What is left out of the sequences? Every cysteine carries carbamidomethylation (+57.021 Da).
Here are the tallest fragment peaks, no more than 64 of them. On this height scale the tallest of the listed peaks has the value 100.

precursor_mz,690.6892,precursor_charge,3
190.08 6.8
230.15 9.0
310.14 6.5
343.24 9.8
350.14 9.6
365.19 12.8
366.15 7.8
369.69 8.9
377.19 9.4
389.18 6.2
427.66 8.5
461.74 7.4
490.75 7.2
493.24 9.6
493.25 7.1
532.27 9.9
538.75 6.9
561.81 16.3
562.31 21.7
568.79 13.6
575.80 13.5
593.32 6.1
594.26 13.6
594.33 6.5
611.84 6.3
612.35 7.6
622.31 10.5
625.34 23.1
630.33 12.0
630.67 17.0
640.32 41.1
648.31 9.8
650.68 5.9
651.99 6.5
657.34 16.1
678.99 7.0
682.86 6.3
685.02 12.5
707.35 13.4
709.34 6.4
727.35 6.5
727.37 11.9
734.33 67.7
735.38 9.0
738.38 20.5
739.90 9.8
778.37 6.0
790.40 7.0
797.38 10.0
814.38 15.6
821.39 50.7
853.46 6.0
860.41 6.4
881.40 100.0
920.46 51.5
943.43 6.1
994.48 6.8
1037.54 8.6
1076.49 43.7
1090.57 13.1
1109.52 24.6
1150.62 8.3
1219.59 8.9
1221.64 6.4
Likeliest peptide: TKLEEHLEGIVNIFHQY
Reliability: 99%
Other candidates: -
Modifications: none; Elemental formula: C95H144N24O28; Calculated monoisotopic mass: 2069.0582 Da; Cleavages seen: 12 of 16; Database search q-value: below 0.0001; Protein: Protein S100-A12 (S100A12, P80511); Position in protein: 2-18; Observed mass: 2069.046 Da; Order not fixed by the main ion series: T1-K2, F14-H15, Q16-Y17
Peak labels:
920.46  y7
821.39  y6
625.34  b11^2
738.38  b6
594.26  y4
575.80  b10^2
707.35  y5
1090.57  y9
685.02  prec-NH3^3
343.24  b3
735.38  y12^2
230.15  b2
369.69  b6^2
1219.59  y10
1037.54  b9
1150.62  b10
490.75  b8^2
310.14  y2

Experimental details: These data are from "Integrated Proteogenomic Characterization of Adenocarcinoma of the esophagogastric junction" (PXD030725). The origin of the sample is Homo sapiens. Conditions of this sample: material: esophagogastric junction tissue. Digestion enzyme: trypsin. Recorded on autoflex.